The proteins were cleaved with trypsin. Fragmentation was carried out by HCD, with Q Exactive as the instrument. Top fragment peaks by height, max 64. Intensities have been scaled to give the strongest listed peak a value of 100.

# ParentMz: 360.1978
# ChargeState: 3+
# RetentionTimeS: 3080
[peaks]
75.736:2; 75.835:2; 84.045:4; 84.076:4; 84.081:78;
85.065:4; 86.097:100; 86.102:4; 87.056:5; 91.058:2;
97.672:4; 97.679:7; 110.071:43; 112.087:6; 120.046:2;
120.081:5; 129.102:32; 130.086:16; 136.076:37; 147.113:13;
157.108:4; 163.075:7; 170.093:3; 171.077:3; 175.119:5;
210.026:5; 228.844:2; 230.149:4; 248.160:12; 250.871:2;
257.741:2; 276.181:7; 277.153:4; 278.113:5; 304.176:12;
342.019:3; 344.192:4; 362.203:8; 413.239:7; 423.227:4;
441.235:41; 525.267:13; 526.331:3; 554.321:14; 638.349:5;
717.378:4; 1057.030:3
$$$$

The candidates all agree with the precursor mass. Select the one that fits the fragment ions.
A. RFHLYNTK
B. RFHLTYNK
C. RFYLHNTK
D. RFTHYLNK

It's A: RFHLYNTK. b and y ions matched: 9 for A, 6 for B, 5 for C and 2 for D.

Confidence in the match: near certain
Peak annotations: y1 at 147.113, y2 at 248.160, y3 at 362.203, y4 at 525.267, y5 at 638.349, b2 at 304.176, b3 at 441.235, b4 at 554.321, b5 at 717.378, y1-H2O at 129.102, y1-NH3 at 130.086, y2-H2O at 230.149, y3-H2O at 344.192, b3-H2O at 423.227, a2 at 276.181, a3 at 413.239, int(LY) at 277.153, int(YN) at 278.113, immonium K-NH3 at 84.081, immonium L/I at 86.097, immonium N at 87.056, immonium H at 110.071, immonium R-NH3 at 112.087, immonium F at 120.081, immonium Y at 136.076